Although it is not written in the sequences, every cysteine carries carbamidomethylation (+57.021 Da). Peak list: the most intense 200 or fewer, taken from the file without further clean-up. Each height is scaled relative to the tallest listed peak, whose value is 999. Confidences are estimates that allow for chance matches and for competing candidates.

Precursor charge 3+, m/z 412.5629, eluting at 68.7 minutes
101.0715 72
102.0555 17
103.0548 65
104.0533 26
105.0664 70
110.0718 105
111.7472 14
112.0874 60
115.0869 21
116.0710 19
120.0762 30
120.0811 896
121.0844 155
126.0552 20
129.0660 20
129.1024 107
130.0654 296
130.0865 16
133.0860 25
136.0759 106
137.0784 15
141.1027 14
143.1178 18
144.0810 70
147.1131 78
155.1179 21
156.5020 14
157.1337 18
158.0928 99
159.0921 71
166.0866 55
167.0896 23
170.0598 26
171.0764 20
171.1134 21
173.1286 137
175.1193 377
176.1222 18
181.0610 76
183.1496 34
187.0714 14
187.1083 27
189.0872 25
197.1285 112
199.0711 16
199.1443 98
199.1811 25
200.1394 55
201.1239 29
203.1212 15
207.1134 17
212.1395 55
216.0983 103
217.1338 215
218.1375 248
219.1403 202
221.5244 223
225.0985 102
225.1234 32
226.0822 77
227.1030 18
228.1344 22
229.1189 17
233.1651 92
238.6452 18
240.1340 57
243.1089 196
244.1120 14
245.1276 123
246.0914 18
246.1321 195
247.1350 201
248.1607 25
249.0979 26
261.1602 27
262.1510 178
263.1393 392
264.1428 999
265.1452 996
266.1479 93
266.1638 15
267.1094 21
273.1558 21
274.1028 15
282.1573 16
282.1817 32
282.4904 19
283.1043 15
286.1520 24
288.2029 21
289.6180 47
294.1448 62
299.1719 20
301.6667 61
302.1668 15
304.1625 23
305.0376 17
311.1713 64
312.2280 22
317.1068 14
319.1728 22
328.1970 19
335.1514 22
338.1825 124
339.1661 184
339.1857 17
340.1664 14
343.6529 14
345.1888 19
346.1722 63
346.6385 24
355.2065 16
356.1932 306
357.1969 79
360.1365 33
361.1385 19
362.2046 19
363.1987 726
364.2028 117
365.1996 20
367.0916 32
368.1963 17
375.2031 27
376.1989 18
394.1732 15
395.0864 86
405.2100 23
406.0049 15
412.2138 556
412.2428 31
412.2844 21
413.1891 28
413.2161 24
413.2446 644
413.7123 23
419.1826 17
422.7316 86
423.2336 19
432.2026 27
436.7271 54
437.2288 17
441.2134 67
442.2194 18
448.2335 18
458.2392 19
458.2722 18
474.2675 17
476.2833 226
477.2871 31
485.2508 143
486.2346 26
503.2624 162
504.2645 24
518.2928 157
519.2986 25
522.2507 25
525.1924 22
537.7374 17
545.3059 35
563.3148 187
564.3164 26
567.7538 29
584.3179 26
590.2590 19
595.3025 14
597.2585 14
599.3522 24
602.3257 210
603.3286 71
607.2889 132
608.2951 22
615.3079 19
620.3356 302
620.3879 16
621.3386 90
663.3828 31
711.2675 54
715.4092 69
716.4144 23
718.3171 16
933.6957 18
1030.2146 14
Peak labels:
* 175.1193 = y1
* 262.1510 = y2
* 363.1987 = y3
* 476.2833 = y4
* 238.6452 = y4(2+)
* 563.3148 = y5
* 620.3356 = y6
* 243.1089 = b2
* 356.1932 = b3
* 503.2624 = b4
* 158.0928 = y1-NH3
* 245.1276 = y2-NH3
* 345.1888 = y3-H2O
* 346.1722 = y3-NH3
* 458.2722 = y4-H2O
* 545.3059 = y5-H2O
* 273.1558 = y5-H2O(2+)
* 602.3257 = y6-H2O
* 301.6667 = y6-H2O(2+)
* 715.4092 = y7-H2O
* 225.0985 = b2-H2O
* 226.0822 = b2-NH3
* 338.1825 = b3-H2O
* 339.1661 = b3-NH3
* 485.2508 = b4-H2O
* 486.2346 = b4-NH3
* 101.0715 = a1
* 328.1970 = a3
* 143.1178 = LG-CO internal
* 171.0764 = TS-H2O internal
* 171.1134 = LG internal
* 173.1286 = SL-CO internal
* 189.0872 = TS internal
* 200.1394 = NL-CO internal
* 201.1239 = SL internal
* 228.1344 = NL internal
* 233.1651 = LF-CO internal
* 261.1602 = LF internal
* 375.2031 = NLF internal
* 112.0874 = Imm-R-NH3
* 120.0811 = Imm-F
* 121.0844 = Imm-F isotope
* 176.1222 = y1 isotope
* 244.1120 = b2 isotope
* 302.1668 = y6-H2O(2+) isotope
* 339.1857 = b3-H2O isotope
* 340.1664 = b3-NH3 isotope
* 357.1969 = b3 isotope
* 364.2028 = y3 isotope
* 477.2871 = y4 isotope
* 504.2645 = b4 isotope
* 564.3164 = y5 isotope
* 603.3286 = y6-H2O isotope
* 621.3386 = y6 isotope
* 716.4144 = y7-H2O isotope
Best hit: QNLFLGSLTSR
Assignment confidence: firm, 99%
Formula: C54H90N16O17 | Mass error: -0.1 ppm | Bonds covered: 9 of 10 | Source protein: Mitochondrial import inner membrane translocase subunit TIM50 (TIMM50, Q3ZCQ8) | Taxon: Homo sapiens | Order not fixed by the main ion series: Q1-N2

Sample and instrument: The analysed material came from Homo sapiens. The sample: material: kidney tissue; method: LC-MS/MS, Q Exactive HF. Digestion: trypsin. Ion dissociation was performed by HCD.